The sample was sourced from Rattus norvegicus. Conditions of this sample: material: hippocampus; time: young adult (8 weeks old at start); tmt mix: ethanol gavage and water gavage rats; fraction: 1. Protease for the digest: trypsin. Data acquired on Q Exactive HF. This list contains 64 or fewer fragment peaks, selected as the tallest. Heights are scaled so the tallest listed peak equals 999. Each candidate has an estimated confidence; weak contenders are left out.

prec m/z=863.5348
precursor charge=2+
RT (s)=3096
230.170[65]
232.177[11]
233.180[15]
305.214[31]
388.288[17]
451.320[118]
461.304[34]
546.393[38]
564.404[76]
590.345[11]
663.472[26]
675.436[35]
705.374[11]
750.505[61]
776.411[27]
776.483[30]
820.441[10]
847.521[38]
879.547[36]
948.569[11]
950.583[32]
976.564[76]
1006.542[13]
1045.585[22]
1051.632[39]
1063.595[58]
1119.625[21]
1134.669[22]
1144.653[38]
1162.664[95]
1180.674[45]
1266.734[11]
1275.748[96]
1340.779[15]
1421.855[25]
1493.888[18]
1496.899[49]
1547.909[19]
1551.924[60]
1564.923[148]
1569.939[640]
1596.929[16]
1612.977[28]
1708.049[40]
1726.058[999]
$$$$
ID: LK[+304.2071]ETAESVLK[+304.2071] - near certain
PTMs: a TMTpro tag on K2 and a TMTpro tag on K10 | Monoisotopic mass: 1725.0533 Da | Cleavages seen: 9 of 9 | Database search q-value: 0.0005 | From protein: Heat shock 70 kDa protein 4 (Hspa4, O88600) | Residues: 125-134 | Taxon: Rattus norvegicus
Annotated peaks: 305.21 -> intact tag, 451.32 -> y1, 546.39 -> b2, 564.40 -> y2, 663.47 -> y3, 675.44 -> b3, 750.51 -> y4, 776.48 -> b4, 847.52 -> b5, 879.55 -> y5, 948.57 -> a6, 950.58 -> y6, 976.56 -> b6, 1045.59 -> b7-H2O, 1051.63 -> y7, 1063.60 -> b7, 1134.67 -> a8, 1144.65 -> b8-H2O, 1162.66 -> b8, 1180.67 -> y8, 1275.75 -> b9, 1612.98 -> y9, 1726.06 -> precursor